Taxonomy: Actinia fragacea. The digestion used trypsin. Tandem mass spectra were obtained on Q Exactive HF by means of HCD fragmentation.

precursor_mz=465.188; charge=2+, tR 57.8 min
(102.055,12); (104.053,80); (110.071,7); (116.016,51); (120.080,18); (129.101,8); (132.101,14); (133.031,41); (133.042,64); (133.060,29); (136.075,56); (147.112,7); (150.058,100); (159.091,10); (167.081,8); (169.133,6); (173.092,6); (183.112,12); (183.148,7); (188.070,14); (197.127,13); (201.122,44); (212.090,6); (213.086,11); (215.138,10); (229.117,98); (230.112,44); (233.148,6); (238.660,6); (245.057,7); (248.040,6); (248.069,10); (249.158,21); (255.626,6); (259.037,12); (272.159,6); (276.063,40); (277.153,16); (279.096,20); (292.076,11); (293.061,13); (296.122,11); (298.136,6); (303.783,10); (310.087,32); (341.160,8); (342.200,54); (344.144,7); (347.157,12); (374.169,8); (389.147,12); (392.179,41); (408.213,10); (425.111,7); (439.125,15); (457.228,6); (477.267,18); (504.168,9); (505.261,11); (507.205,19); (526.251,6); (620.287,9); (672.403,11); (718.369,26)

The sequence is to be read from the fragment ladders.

The precursor at m/z 465.188, charge 2+, has a neutral mass of 928.361 Da.

In the y series, reading runs from the C-terminus and begins at water plus a proton (19.018):
y1 150.058: +131.040 = M
y2 310.087: +160.029 = C(+57.02)
y3 425.111: +115.024 = D
Whole peptide (MH+) minus the last y ion: 504.26 = unidentified residues

b fragments, read from the N-terminus, starting with one proton (1.007):
b2 229.117: +228.110 = maybe D + L/I, or E + V, or M + P; order not shown
b3 342.200: +113.083 = L/I
b4 505.261: +163.061 = Y
b5 620.287: +115.026 = D
Taking water and the last b ion from MH+ leaves 291.07 = maybe C(+57.02) + M; order not shown

These singly charged ions give only part of the sequence: {228.110}LYDC(+57.02)M. Leu and Ile weigh the same, so both are written L.

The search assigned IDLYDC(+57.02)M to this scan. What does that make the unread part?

ID weighs 228.111, for the gap of 228.110.
Total: 928.367 Da calculated, 928.361 Da from the precursor.

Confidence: good, 95%
Ion assignments:
Imm-M 104.053
Imm-C(cam) 133.042
Imm-Y 136.075
y1 150.058
a2 201.122
b2 229.117
y2-H2O 292.076
y2 310.087
b3 342.200
internal DLY 392.179
y3 425.111
internal YDC(+57.02) 439.125
a4 477.267
b4 505.261
internal DLYD 507.205
b5 620.287